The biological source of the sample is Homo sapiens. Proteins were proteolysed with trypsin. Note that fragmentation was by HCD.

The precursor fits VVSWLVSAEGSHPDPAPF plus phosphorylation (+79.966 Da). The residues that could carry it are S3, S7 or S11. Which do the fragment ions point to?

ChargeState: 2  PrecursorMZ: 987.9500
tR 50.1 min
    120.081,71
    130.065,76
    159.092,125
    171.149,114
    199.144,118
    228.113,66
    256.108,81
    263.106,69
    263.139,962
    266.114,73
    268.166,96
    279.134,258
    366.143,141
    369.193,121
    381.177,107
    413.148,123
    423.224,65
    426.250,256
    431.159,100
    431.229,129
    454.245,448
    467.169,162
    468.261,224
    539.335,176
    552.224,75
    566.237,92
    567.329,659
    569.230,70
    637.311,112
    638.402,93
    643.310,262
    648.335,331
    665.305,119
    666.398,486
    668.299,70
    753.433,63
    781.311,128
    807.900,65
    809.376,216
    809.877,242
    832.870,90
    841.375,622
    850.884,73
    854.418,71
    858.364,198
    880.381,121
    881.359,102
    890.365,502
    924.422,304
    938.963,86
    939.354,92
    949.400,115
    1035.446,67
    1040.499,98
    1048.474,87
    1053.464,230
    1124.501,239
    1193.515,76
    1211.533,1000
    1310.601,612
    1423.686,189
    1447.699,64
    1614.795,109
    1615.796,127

Checked against y(12) at 1211.533, y(13) at 1310.601 and y(14) at 1423.686: S3 fits, no fit for S7. S3, not S11, is consistent with y(9) at 924.422, y(12) at 1211.533 and y(13) at 1310.601. The peptide is VVS(ph)WLVSAEGSHPDPAPF; the site is S3.

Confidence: 99%
What each peak is:
- 120.08: immonium F
- 159.09: immonium W
- 171.15: a(2)
- 199.14: b(2)
- 263.14: y(2)
- 268.17: b(3)-H3PO4
- 366.14: b(3)
- 381.18: int(PDPA)
- 431.23: y(4)
- 454.25: b(4)-H3PO4
- 467.17: int(S(ph)WL)
- 552.22: b(4)
- 566.24: int(VS(ph)WL)
- 567.33: b(5)-H3PO4
- 637.31: a(5)
- 643.31: y(6)
- 665.31: b(5)
- 666.40: b(6)-H3PO4
- 753.43: b(7)-H3PO4
- 807.90: b(16)-H3PO4^2+
- 924.42: y(9)
- 938.96: p-H3PO4^2+
- 1035.45: y(10)-H2O
- 1053.46: y(10)
- 1124.50: y(11)
- 1193.52: y(12)-H2O
- 1211.53: y(12)
- 1310.60: y(13)
- 1423.69: y(14)
- 1614.80: b(16)-H3PO4
- 1615.80: b(16)-H3PO4 M+1